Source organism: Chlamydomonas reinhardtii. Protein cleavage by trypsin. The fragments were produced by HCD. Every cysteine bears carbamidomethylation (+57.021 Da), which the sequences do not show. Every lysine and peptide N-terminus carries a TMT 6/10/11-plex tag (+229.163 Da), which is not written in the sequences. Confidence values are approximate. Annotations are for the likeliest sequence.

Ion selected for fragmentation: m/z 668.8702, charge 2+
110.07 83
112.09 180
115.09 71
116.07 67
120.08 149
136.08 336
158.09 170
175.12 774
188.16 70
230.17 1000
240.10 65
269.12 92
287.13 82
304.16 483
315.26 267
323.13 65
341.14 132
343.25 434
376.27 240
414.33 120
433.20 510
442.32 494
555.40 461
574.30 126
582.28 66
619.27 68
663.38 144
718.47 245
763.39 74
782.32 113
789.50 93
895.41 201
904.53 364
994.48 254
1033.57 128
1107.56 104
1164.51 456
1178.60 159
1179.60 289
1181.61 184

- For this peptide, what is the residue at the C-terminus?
  R, that is, arginine.

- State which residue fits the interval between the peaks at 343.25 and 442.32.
  The residue matching the gap of 99.07 is valine (V), residue mass 99.07.

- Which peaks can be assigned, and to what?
  175.12: y1, 304.16: y2, 433.20: y3, 619.27: y5, 782.32: y6, 895.41: y7, 994.48: y8, 343.25: b1, 442.32: b2, 555.40: b3, 718.47: b4, 789.50: b5, 904.53: b6, 1033.57: b7, 158.09: y1-NH3, 287.13: y2-NH3, 315.26: a1, 414.33: a2, 112.09: R-NH3 immonium, 136.08: Y immonium, 230.17: intact tag

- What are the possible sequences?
  LVLYADEER
How sure: near certain

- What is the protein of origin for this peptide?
  Dynein regulatory complex subunit 7 (DRC7, A8JAM0), residues 905 to 913 (shared; other genes: 1).

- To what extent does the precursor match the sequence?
  Referenced to the computed m/z of 668.8691, the error is +1.6 ppm.

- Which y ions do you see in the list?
  y1, y2, y3, y5, y6, y7 and y8.